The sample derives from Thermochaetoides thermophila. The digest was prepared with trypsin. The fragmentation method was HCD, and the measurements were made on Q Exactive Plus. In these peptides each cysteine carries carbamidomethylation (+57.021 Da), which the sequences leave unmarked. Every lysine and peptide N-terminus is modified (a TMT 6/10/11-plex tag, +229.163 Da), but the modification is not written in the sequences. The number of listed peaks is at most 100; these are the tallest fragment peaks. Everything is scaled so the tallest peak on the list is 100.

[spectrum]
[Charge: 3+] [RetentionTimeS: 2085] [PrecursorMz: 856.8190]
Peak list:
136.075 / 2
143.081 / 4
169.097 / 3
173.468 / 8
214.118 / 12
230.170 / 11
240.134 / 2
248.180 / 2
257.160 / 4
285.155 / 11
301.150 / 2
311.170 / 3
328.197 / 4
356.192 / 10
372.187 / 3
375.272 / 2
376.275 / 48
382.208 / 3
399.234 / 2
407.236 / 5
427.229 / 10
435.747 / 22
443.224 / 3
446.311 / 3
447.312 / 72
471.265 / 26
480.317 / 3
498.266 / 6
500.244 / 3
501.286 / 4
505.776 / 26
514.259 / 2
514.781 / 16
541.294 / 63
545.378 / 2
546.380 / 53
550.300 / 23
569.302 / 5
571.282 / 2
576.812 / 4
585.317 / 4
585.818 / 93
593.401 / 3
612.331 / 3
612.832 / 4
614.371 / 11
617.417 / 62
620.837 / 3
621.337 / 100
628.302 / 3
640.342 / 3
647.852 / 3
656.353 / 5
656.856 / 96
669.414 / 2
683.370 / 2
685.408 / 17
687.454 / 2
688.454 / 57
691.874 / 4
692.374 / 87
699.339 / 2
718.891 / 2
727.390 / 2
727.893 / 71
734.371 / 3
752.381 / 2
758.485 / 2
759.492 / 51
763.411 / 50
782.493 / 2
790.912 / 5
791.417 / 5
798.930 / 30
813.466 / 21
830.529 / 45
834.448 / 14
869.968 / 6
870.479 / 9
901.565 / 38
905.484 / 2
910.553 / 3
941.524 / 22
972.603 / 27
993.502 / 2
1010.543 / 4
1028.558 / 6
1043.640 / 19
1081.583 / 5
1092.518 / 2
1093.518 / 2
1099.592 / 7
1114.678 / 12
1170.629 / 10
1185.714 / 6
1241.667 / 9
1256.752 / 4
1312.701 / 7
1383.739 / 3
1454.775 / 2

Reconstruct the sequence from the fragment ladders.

Precursor: m/z 856.8190; charge: 3+; neutral mass: 2567.435 Da.

y ions, from the C-terminus, starting at water plus a proton (19.018):
y1 376.275: +357.257 = K(+229.16)
y2 447.312: +71.037 = A
y3 546.380: +99.068 = V
y4 617.417: +71.037 = A
y5 688.454: +71.037 = A
y6 759.492: +71.038 = A
y7 830.529: +71.037 = A
y8 901.565: +71.036 = A
y9 972.603: +71.038 = A
y10 1043.640: +71.037 = A
y11 1114.678: +71.038 = A
y12 1185.714: +71.036 = A
y13 1256.752: +71.038 = A
Last y ion to whole peptide (MH+): 1311.69 = a stretch that the mass alone does not identify

With a proton (1.007) as the starting point, the b ladder from the N-terminus reads:
b? 501.286: +500.279 = a mass that would fit D + R, after taking off the terminal +229.16
b? 614.371: +113.085 = L/I
b? 685.408: +71.037 = A
b? 813.466: +128.058 = Q
b? 870.479: +57.013 = G
b? 941.524: +71.045 = A
b? 1028.558: +87.034 = S
b? 1099.592: +71.034 = A
b? 1170.629: +71.037 = A
b? 1241.667: +71.038 = A
b? 1312.701: +71.034 = A
b? 1383.739: +71.038 = A
b? 1454.775: +71.036 = A

The steps fix [gap 500.279]LAQGASAAAAAAAAAAAAAAVAK, where a mass stands for residues that they leave open. Mass does not tell L from I, so L stands for either.

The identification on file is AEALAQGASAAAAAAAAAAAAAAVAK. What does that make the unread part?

500.279 = [TMT6plex]-AEA (calculated 500.280)
The peptide's calculated mass is 2567.444 Da.

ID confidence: firm
Peak identities: 143.081 [internal AA], 214.118 [internal AAA], 230.170 [cleaved tag], 285.155 [internal AAAA], 301.150 [internal ASAA], 376.275 [y1], 447.312 [y2], 501.286 [b3], 546.380 [y3], 614.371 [b4], 617.417 [y4], 685.408 [b5], 688.454 [y5], 759.492 [y6], 813.466 [b6], 830.529 [y7], 870.479 [b7], 901.565 [y8], 941.524 [b8], 972.603 [y9], 1010.543 [b9-H2O], 1028.558 [b9], 1043.640 [y10], 1081.583 [b10-H2O], 1099.592 [b10], 1114.678 [y11], 1170.629 [b11], 1185.714 [y12], 1241.667 [b12], 1256.752 [y13], 1312.701 [b13], 1383.739 [b14], 1454.775 [b15]